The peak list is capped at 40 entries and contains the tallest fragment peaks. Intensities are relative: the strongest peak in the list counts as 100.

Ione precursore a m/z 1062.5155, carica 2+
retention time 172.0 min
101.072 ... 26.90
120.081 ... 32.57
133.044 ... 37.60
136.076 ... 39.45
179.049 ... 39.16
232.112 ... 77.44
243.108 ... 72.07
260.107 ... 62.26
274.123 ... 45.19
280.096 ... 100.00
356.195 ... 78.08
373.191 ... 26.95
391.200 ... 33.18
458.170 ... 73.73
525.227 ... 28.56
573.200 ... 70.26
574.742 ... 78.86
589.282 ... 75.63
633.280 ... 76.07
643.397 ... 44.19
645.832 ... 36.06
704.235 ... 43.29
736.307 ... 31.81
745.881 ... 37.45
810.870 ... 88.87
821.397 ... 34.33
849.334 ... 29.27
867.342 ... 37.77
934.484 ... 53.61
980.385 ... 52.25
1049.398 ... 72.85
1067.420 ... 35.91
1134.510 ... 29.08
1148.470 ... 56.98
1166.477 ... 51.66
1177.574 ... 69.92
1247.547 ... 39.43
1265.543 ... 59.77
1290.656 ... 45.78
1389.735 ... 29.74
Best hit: MPC(cam)AEDYLSVVLNQLC(cam)VL
P(correct): 90%
Other contenders: none
Modifications: carbamidomethylation on C3 and carbamidomethylation on C16
Theoretical neutral mass: 2123.0101 Da
Precursor mass error: +3.0 ppm
Explained intensity: 35%
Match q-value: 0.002
Protein's organism: Homo sapiens
Order not fixed by the main ion series: M1-D6, Y7-L8, L12-L15, C16-L18
Marked peaks: y3 = 391.200 | b6 = 704.235 | b8 = 980.385 | b9 = 1067.420 | b10 = 1166.477 | b11 = 1265.543 | y3-H2O = 373.191 | b9-H2O = 1049.398 | b10-H2O = 1148.470 | b11-H2O = 1247.547 | int(LNQ) = 356.195 | int(PC(cam)AE) = 458.170 | imm Q = 101.072 | imm C(cam) = 133.044 | imm Y = 136.076

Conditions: The sample derives from Homo sapiens. Recorded for this sample: material: saliva. Enzyme used for proteolysis: trypsin. Run on Q Exactive.